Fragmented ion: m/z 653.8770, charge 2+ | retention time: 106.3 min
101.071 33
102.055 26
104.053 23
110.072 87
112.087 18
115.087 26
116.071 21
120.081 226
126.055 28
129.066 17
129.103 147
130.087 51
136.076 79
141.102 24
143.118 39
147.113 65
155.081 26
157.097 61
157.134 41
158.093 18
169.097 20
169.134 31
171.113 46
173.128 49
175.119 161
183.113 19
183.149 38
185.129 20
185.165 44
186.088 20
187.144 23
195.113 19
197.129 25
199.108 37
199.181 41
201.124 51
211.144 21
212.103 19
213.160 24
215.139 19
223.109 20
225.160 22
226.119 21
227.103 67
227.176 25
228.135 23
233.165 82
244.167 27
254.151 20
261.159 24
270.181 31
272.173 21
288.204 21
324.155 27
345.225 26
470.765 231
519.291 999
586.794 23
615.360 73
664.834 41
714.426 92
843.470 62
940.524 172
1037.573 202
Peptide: GVIPPEVGNVAVR (99%)
Theoretical neutral mass: 1305.7405 Da
Error: -0.8 ppm
Share of listed intensity explained: 65%
Backbone bonds with an ion: 8 of 12
Protein match: Cytosolic endo-beta-N-acetylglucosaminidase (ENGASE, Q8NFI3)
Location: 469-481
Protein's organism: Homo sapiens
Neutral mass: 1305.739 Da
Order taken from the database: G1-V2, G8-V10, A11-V12
Assignments:
175.12,y1
345.23,y3
615.36,y6
714.43,y7
843.47,y8
940.52,y9
470.77,y9^2
1037.57,y10
519.29,y10^2
157.10,b2
270.18,b3
158.09,y1-17
129.10,a2
143.12,internal VA-28
171.11,internal VA
183.15,internal IP-28
185.17,internal VI-28
195.11,internal PP
199.11,internal PE-28
211.14,internal IP
213.16,internal VI
227.10,internal PE
324.16,internal PPE
102.06,immonium E
112.09,immonium R-17

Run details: The sample originates from Homo sapiens. Recorded for this sample: method: Q Exactive, LC-MS/MS. Digestion was done with trypsin. Fragmentation used: HCD.